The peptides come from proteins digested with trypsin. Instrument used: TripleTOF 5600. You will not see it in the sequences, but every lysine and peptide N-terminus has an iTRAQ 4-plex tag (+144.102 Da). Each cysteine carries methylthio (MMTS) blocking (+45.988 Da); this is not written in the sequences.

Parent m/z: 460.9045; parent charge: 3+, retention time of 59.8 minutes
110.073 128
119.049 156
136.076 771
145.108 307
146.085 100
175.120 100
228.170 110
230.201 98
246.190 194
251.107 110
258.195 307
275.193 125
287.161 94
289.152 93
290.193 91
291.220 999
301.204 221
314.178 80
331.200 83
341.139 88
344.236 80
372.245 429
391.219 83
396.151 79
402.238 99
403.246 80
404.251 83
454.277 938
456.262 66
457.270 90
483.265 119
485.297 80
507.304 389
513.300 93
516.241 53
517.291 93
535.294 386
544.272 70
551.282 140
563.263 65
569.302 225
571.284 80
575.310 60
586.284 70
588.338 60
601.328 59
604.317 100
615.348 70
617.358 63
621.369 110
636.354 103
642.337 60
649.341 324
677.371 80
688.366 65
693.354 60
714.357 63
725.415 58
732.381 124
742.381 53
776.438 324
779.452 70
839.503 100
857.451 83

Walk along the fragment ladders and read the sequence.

Converting the precursor at m/z 460.9045 (3+) to neutral mass gives 1379.692 Da.

In the y series, reading runs from the C-terminus and begins at water plus a proton (19.018):
y1 291.220: +272.202 = K(+144.10)
y2 454.277: +163.057 = Y
y3 569.302: +115.025 = D
y4 732.381: +163.079 = Y
The gap from the last y ion to the whole peptide (MH+) is 648.32, which corresponds to a gap of unknown composition

We read the b series from the N-terminus, starting from a proton (1.007):
b1 258.195: +257.188 = L/I with the terminal +144.10
b3 535.294: +277.099 = a gap that fits N + Y (order open)
b4 649.341: +114.047 = N

That gives L{277.099}NYDYK; these steps do not settle the rest. Read L as L or I.

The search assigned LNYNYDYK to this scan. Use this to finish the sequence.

NY accounts for the 277.099 gap (calc. 277.106).
Total: 1379.697 Da calculated, 1379.692 Da from the precursor.

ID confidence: very high
Fragment assignments: 136.076: Imm-Y | 145.108: cleaved tag | 230.201: a1 | 258.195: b1 | 291.220: y1 | 344.236: a2 | 454.277: y2 | 507.304: a3 | 517.291: b3-18 | 535.294: b3 | 569.302: y3 | 649.341: b4 | 714.357: y4-18 | 732.381: y4